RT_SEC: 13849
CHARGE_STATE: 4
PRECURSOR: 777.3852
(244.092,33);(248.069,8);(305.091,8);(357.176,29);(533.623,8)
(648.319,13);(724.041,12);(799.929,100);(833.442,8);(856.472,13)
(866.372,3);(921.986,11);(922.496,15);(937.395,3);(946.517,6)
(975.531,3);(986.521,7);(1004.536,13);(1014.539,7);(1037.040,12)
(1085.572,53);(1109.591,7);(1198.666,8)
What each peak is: 648.319 y6, 833.442 y8, 946.517 y9, 1109.591 y10, 799.929 y15^2+, 533.623 y15^3+, 856.472 y16^2+, 921.986 y17^2+, 986.521 y18^2+, 1037.040 y19^2+, 1085.572 y20^2+, 724.041 y20^3+, 248.069 b2, 305.091 b3, 866.372 b8, 937.395 b9
Match: SC[Carbamidomethyl]GVSFLDAPTEMLPAALHYLGKPTDSTK
Match confidence: 0.90
Mods: carbamidomethylation on C2 | Molecular formula: C137H216N34O44S2 | Calculated mass: 3105.5151 Da | Backbone bonds with an ion: 13 of 28 | Organism: Pseudomonas putida

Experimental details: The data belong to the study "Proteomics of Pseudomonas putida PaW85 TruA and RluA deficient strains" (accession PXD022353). Sample origin: Pseudomonas putida KT2440. Conditions of this sample: strain: PaW85 (KT2440 isogenic); material: whole cells; genotype: rluA deletion; medium: M9 glucose + casamino acids; time: mid-log phase. The proteins were cleaved with trypsin. Spectra from LTQ Orbitrap XL.